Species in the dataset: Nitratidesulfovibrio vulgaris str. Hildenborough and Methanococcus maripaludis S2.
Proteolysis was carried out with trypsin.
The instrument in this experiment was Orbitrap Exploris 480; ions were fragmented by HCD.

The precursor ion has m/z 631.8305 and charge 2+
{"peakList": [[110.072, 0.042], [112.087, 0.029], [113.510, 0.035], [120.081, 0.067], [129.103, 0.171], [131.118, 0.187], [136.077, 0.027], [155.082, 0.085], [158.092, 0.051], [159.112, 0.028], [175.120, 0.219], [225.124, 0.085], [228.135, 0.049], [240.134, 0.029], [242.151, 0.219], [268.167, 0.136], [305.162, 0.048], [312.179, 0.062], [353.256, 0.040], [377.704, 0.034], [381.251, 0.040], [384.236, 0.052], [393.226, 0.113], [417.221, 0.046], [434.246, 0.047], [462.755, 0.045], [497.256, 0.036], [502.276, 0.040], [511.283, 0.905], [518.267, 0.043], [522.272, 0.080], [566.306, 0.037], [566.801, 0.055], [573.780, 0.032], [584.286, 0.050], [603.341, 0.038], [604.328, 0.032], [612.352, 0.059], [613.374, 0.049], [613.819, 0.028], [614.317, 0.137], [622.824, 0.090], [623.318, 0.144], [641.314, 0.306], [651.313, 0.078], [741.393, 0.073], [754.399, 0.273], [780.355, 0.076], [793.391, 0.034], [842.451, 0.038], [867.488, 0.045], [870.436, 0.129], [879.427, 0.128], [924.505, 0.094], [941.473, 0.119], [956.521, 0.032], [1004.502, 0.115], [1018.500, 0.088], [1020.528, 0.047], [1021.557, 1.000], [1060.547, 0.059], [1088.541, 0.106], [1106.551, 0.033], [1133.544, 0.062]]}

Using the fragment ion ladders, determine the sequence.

Converting the precursor at m/z 631.8305 (2+) to neutral mass gives 1261.646 Da.

y series, C-terminal end first, starting from the mass of water plus a proton (19.018):
y1 175.120: +156.102 = R
y3 393.226: +218.106 = a gap that fits A + F (order open)
y4 522.272: +129.046 = E
y5 651.313: +129.041 = E
y6 780.355: +129.042 = E
y7 879.427: +99.072 = V
Gap from the last y ion to MH+: 383.23 = a stretch that the mass alone does not identify

b series, read from the N-terminus, starting from a proton (1.007):
b2 228.135: +227.128 = a gap that fits A + R, or L/I + N, or Q + V (order open)
b3 384.236: +156.101 = R
b5 612.352: +228.116 = a gap that fits D + L/I, or E + V (order open)
b6 741.393: +129.041 = E
b7 870.436: +129.043 = E
b8 941.473: +71.037 = A
b9 1088.541: +147.068 = F
Whole peptide (MH+, less water) minus the last b ion: 156.10 = R

The steps fix [gap 227.128]RVEEEAFR, where a mass stands for residues that they leave open.

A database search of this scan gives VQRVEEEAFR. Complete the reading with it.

VQ accounts for the 227.128 gap (calc. 227.127).
Total: 1261.641 Da calculated, 1261.646 Da from the precursor.

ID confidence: 99%
Assignments:
175.12 y1+
623.32 parent-NH3++
870.44 b7+
879.43 y7+
941.47 b8+
393.23 y3+
1088.54 b9+
622.82 parent-H2O++
1018.50 y8-NH3+
522.27 y4+
651.31 y5+
780.36 y6+
741.39 b6+
120.08 imm(F)
1060.55 a9+
612.35 b5+
384.24 b3+
158.09 y1-NH3+
228.14 b2+
305.16 y2-NH3+
518.27 y8++
573.78 y9-NH3++
112.09 imm(R-NH3)
Likely co-fragmented peptide: LQPGIIGSHANR (2+, m/z 631.86): b2+ 242.15, y4+ 497.26, y6+ 641.31, y7+ 754.40, y8+ 867.49, y9+ 924.51, y10+ 1021.56